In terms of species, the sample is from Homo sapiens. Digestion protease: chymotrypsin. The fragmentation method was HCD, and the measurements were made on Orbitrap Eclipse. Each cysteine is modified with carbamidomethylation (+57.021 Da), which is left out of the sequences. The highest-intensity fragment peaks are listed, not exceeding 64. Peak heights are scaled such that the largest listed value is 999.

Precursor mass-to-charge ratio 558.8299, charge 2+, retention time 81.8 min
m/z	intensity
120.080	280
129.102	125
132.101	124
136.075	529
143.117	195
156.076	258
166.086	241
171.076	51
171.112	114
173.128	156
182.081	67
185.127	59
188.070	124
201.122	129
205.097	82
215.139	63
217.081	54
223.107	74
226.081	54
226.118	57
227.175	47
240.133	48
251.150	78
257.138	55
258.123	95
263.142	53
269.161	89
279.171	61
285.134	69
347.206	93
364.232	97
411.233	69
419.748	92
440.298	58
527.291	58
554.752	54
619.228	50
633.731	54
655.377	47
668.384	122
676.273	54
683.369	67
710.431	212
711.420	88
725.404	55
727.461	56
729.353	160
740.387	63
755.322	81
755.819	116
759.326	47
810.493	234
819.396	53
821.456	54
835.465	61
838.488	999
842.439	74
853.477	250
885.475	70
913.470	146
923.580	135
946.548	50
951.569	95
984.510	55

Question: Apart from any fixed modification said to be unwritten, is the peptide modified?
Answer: No, none to report.

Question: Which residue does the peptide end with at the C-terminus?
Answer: Phenylalanine [F].

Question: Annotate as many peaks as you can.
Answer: y1 at 166.086 | y2 at 279.171 | y8 at 946.548 | b2 at 171.112 | b4 at 440.298 | b7 at 710.431 | b8 at 838.488 | b8^2 at 419.748 | b9 at 951.569 | b7-NH3^2 at 347.206 | b8-NH3 at 821.456 | b8-NH3^2 at 411.233 | a2 at 143.117 | a8 at 810.493 | a9 at 923.580 | Imm-F at 120.080

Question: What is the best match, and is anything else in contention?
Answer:
  GIIRVGNQIF: confident, 99%

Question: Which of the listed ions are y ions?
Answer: y1, y2 and y8.

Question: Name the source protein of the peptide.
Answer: Extended synaptotagmin-2 (ESYT2, A0FGR8), residues 416 to 425.